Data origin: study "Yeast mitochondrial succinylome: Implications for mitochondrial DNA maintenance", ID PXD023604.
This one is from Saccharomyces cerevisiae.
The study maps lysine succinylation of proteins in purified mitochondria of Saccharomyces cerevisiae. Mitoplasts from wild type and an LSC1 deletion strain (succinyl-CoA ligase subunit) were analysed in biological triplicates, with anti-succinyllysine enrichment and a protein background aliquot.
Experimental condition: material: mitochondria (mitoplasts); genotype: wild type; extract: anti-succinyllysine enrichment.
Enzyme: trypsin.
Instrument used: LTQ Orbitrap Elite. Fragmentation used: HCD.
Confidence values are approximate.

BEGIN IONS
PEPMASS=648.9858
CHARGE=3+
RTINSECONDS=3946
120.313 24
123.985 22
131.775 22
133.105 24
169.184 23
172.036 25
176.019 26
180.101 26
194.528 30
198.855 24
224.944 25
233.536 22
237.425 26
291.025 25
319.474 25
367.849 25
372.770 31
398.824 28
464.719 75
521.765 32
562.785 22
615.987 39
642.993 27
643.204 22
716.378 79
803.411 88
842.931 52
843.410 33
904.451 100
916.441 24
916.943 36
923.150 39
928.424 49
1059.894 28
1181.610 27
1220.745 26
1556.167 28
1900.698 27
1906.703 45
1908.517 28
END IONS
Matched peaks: y6 (716.38), y7 (803.41), y8 (904.45), y14^2 (842.93), y15^2 (916.44), b7 (928.42), b7^2 (464.72), b9-H2O^2 (562.79), precursor-H2O^3 (642.99), y15^2 13C (916.94)
Putative IDs:
* LM(+15.99)SNHTK(+100.02)ITSGQELNR, 0.90
Precursor mass error: -0.8 ppm
Intensity explained: 40%
Protein match: Mitochondrial GTP/GDP carrier protein 1 (GGC1, P38988)
Organism: Saccharomyces cerevisiae
Observed mass: 1943.936 Da
Order not fixed by the main ion series: S3-K7, G11-R16